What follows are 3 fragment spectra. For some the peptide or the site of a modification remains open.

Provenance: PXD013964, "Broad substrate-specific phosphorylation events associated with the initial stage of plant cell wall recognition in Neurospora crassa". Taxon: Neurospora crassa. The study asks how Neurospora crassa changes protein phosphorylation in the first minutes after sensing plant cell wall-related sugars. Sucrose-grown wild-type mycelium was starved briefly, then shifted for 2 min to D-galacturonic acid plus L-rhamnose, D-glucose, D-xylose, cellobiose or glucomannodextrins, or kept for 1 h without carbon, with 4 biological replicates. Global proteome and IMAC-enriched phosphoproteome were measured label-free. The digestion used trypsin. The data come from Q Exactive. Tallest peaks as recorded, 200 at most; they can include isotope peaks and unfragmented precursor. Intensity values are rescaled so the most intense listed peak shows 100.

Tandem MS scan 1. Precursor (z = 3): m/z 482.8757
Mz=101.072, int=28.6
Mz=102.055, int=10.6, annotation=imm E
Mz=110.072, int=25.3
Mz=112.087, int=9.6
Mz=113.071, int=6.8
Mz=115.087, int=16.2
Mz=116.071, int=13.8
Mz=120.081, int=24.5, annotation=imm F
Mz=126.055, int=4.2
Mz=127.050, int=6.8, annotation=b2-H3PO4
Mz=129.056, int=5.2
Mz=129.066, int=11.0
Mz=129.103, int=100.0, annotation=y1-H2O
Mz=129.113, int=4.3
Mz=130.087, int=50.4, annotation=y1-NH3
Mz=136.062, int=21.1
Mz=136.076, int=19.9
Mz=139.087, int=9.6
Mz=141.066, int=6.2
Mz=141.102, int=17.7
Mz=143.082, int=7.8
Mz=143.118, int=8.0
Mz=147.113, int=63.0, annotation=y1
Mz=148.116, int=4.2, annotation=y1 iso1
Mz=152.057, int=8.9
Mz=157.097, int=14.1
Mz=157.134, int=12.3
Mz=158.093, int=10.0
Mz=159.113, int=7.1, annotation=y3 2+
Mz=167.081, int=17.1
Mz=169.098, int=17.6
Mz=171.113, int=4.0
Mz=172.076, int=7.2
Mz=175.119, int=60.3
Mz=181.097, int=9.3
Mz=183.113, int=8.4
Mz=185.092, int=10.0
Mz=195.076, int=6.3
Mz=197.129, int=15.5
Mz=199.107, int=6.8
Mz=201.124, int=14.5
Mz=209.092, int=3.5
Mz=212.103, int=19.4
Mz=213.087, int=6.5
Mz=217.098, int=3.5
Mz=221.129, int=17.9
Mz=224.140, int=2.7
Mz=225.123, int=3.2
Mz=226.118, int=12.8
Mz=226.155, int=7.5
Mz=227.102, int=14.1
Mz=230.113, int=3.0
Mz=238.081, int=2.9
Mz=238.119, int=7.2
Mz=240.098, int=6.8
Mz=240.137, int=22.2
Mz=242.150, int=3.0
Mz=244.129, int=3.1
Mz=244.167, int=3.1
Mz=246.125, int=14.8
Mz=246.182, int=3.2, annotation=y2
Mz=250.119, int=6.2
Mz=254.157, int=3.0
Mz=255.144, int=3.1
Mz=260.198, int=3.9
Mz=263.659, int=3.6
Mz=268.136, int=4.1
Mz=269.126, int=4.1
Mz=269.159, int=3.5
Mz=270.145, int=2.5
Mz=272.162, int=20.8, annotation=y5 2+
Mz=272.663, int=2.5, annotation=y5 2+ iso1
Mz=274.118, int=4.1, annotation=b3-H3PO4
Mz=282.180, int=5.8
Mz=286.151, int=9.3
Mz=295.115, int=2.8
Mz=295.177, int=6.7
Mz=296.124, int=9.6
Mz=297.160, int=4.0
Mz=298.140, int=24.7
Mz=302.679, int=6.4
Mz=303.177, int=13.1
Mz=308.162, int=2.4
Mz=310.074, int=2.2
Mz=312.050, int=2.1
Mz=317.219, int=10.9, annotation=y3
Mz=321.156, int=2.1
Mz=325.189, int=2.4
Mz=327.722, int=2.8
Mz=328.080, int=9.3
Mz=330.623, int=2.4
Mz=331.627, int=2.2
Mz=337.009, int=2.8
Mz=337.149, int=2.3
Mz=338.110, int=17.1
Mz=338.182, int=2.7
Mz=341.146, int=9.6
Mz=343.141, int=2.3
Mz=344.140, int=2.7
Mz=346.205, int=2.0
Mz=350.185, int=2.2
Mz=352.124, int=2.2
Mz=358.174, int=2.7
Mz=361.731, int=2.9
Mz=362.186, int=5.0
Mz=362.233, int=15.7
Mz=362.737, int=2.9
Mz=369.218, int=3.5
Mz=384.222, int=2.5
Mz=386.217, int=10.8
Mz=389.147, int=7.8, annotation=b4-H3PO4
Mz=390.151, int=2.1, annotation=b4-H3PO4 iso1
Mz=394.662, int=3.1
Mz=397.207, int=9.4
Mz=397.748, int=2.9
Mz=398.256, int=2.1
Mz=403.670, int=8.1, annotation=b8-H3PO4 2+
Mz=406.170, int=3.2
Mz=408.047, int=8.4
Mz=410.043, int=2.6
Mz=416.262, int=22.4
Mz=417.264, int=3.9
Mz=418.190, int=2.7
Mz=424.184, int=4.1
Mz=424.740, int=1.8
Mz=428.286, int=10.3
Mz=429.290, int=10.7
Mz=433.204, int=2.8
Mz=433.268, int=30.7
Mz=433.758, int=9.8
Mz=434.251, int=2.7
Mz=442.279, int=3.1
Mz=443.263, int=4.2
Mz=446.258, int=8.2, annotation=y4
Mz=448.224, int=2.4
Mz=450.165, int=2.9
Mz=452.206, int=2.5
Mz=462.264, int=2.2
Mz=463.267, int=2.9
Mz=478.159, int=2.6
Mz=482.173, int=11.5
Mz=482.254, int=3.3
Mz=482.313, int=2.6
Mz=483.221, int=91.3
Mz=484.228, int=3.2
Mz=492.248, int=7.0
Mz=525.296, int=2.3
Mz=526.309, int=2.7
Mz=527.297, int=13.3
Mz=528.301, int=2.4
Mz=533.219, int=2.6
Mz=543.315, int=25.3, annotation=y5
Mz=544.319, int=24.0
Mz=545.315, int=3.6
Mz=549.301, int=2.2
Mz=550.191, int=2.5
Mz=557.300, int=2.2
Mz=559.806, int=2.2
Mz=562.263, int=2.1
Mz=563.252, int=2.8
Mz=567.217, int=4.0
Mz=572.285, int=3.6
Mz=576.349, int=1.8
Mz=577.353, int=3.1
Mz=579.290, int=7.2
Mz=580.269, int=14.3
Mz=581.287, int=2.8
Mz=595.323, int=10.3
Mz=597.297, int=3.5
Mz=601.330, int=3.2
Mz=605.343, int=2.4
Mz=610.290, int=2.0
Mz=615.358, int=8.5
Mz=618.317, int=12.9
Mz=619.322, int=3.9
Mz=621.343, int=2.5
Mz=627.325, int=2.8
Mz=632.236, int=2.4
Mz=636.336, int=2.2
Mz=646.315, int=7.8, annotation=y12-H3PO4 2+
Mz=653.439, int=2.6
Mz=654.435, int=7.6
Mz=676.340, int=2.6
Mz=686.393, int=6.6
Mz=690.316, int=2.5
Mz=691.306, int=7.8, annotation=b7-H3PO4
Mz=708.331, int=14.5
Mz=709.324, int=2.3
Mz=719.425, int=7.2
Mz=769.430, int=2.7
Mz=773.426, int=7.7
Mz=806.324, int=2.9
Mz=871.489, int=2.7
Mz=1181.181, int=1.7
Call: GS[Phospho]FDKSSDPEAVK [0.70]; or GSFDKS[Phospho]SDPEAVK [0.15]; or GSFDKSS[Phospho]DPEAVK [0.10]
These differ only in where the modification sits.

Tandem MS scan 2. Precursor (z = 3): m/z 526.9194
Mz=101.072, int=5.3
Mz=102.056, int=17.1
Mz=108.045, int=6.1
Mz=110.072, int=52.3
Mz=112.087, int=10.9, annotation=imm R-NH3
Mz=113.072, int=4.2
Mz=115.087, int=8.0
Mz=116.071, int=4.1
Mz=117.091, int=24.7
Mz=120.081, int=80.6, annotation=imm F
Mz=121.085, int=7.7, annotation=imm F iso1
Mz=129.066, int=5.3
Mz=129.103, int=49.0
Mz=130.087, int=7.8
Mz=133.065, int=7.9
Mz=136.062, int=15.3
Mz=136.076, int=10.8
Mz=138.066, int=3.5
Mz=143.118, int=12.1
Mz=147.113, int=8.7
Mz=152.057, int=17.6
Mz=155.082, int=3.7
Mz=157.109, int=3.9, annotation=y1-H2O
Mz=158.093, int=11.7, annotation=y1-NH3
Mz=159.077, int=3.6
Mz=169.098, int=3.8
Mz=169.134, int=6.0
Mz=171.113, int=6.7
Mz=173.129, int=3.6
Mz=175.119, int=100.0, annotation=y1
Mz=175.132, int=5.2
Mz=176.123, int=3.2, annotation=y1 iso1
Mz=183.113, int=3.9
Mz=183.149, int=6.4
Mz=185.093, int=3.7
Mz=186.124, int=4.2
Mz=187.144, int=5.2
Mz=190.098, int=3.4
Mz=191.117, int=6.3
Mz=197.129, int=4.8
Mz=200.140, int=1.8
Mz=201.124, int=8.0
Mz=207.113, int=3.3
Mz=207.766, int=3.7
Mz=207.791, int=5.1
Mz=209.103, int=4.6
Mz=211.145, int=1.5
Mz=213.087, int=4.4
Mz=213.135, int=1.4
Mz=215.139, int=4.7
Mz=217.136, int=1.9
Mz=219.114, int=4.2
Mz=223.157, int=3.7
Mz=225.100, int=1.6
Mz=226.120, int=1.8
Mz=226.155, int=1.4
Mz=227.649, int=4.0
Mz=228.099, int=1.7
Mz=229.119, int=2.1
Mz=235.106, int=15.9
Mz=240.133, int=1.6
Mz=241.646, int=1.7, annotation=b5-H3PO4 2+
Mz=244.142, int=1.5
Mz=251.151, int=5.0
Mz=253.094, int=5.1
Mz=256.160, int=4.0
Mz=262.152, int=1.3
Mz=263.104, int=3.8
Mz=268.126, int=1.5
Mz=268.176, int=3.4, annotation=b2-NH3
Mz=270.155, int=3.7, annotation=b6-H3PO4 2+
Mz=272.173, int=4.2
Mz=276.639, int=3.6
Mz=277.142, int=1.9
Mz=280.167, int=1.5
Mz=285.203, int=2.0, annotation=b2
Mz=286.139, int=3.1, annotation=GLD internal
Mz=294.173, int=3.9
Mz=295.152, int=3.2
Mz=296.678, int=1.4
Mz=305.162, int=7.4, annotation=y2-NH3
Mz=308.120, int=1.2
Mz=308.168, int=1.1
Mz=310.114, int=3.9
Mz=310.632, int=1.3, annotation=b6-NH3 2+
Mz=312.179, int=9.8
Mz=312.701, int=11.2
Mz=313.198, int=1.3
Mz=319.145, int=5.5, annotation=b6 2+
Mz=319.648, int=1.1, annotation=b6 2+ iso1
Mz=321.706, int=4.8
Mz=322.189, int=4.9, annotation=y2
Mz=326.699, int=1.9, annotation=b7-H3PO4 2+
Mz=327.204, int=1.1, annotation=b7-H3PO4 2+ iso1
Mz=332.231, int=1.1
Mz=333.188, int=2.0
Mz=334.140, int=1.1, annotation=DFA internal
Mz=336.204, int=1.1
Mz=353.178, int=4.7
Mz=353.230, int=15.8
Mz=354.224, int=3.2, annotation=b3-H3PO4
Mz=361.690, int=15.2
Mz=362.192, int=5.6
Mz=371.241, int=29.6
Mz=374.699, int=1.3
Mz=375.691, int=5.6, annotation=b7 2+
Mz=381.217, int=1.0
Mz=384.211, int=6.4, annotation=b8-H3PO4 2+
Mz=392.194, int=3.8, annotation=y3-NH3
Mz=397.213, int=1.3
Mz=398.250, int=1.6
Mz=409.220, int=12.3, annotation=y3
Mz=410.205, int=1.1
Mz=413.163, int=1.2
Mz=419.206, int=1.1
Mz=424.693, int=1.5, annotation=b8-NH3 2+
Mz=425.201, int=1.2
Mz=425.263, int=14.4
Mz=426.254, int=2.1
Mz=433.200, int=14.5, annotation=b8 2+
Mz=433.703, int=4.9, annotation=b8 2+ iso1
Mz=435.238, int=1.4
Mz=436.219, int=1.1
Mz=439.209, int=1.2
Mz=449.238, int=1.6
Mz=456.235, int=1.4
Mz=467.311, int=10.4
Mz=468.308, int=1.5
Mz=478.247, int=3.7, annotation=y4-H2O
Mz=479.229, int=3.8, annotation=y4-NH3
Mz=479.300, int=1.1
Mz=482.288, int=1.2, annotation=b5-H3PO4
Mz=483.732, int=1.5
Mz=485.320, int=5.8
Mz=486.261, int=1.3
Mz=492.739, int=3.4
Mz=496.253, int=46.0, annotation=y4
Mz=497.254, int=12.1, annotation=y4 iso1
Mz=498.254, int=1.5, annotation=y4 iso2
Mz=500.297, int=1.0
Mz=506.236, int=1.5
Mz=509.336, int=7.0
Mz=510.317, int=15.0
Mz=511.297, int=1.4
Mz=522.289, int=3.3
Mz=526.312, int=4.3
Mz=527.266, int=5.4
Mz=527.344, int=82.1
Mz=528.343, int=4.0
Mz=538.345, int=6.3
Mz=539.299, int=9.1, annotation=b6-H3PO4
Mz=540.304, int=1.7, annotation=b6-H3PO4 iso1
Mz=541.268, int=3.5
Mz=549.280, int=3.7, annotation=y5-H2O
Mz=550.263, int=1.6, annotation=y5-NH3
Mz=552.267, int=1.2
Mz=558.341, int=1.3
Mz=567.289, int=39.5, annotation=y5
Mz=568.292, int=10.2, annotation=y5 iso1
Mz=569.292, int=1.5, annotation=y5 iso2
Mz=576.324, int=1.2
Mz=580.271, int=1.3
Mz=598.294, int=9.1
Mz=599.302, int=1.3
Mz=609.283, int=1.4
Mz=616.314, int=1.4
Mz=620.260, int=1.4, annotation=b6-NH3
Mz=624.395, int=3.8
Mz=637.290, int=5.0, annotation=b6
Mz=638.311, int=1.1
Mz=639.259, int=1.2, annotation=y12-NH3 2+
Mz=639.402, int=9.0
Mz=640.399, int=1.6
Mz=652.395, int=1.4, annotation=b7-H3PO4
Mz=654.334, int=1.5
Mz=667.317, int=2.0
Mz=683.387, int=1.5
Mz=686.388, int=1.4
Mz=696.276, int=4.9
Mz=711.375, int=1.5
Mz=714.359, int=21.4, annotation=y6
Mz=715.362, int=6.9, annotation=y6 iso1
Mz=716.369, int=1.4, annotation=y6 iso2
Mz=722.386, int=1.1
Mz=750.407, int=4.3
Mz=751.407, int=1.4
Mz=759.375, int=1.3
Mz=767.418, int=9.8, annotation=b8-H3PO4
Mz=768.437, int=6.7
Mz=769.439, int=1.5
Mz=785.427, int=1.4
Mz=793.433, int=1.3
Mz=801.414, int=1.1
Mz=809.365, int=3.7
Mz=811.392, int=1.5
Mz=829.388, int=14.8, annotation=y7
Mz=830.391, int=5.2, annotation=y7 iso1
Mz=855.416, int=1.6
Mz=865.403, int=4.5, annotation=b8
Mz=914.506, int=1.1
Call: KRS[Phospho]GAGLDFASSFR [0.99]
Modified residues: phosphorylation on S3 | Explained intensity: 39%

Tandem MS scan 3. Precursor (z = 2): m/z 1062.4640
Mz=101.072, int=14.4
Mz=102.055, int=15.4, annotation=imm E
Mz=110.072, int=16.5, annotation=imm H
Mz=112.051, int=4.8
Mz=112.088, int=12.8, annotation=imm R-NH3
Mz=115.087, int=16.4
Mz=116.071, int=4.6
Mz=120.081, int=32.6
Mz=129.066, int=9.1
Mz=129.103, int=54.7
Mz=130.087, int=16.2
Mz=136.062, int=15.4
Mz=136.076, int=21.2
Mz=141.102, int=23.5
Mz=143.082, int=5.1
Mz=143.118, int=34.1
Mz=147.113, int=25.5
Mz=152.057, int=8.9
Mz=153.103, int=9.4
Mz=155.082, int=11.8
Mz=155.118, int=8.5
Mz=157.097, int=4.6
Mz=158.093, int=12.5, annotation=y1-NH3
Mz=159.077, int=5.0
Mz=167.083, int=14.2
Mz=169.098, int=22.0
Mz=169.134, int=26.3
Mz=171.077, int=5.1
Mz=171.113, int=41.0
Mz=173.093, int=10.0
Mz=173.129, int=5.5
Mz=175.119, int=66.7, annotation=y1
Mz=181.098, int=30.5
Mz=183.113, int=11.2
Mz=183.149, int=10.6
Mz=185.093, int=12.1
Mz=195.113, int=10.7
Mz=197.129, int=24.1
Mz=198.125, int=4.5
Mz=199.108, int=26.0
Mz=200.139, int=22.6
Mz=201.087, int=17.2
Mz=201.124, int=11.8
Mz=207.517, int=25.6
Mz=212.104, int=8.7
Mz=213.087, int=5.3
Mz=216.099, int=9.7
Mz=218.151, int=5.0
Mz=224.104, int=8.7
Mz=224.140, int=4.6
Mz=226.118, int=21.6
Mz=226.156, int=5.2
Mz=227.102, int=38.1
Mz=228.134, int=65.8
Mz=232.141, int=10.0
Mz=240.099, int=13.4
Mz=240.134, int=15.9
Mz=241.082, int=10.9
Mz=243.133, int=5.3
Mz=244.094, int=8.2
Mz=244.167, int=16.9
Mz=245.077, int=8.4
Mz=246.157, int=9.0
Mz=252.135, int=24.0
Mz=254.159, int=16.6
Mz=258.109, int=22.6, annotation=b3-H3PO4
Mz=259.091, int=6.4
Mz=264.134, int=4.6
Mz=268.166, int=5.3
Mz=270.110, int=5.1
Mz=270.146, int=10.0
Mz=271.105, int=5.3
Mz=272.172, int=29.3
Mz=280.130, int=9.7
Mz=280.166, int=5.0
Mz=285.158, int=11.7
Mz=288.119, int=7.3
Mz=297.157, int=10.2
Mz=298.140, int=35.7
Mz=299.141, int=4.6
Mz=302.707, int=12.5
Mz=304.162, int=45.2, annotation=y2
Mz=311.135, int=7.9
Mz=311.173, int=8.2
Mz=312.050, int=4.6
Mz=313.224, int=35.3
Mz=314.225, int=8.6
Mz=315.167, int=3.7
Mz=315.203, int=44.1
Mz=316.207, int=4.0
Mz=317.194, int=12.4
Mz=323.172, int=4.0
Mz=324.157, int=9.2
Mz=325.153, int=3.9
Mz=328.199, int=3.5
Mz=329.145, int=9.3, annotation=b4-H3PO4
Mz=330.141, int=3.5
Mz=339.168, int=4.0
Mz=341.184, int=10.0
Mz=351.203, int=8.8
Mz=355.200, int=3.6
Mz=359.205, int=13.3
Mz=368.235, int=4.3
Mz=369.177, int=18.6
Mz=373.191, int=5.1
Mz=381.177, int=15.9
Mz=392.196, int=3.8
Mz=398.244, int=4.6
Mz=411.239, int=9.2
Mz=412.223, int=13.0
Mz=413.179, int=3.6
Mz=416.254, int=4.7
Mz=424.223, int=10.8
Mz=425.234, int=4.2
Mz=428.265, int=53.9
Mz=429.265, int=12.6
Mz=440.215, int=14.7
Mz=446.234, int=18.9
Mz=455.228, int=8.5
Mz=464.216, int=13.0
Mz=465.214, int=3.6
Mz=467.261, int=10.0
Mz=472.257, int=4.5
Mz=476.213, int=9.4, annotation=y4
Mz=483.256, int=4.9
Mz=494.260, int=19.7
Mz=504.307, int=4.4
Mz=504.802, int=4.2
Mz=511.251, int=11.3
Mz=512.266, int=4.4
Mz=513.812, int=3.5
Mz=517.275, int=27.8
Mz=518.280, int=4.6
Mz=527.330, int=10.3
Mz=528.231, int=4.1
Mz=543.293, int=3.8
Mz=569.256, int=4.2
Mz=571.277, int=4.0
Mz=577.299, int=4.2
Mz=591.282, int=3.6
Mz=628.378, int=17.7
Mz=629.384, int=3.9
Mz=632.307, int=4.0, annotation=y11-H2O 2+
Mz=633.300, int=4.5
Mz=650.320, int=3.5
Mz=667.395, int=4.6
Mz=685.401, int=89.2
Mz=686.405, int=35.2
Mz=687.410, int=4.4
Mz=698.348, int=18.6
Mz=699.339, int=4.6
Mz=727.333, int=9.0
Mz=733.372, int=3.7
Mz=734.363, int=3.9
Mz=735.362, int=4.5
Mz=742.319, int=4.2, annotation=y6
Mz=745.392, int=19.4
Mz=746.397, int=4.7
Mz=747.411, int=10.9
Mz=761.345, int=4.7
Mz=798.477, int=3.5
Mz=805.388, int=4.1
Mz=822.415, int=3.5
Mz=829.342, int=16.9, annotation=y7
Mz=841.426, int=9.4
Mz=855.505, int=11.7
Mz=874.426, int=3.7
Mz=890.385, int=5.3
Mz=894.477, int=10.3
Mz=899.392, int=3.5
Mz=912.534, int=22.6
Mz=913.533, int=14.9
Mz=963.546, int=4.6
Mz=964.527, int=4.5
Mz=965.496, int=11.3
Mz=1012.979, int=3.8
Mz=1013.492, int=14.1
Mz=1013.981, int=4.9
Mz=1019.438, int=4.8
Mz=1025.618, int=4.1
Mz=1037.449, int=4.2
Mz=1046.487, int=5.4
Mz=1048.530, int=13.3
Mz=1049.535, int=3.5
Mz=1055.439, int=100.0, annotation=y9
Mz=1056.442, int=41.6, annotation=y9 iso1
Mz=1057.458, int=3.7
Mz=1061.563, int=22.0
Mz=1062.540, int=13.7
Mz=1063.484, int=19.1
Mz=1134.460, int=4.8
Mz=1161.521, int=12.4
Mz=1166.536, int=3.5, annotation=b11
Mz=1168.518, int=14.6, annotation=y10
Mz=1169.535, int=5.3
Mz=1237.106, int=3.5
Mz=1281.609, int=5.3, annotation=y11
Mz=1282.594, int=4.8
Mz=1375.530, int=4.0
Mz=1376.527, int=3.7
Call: S[Phospho]STASSLELIPESHEGDER [0.70]; or SSTAS[Phospho]SLELIPESHEGDER [0.10]
These differ only in where the modification sits.